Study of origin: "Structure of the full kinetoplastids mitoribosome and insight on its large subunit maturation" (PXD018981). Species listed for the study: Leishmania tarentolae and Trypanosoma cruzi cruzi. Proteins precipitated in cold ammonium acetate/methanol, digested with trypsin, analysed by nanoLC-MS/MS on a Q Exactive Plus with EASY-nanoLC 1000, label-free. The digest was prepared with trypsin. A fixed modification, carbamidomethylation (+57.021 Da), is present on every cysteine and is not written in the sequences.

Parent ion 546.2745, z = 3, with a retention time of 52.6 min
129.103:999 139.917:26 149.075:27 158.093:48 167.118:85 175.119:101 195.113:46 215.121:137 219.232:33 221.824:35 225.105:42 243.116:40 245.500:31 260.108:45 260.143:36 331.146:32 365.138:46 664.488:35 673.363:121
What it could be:
- KMMQAMSRPLNSSR 60%
Precursor neutral mass: 1635.802 Da
Labelled peaks: 158.093 -> y1-NH3, 175.119 -> y1, 243.116 -> b2-NH3, 260.143 -> b2, 673.363 -> y6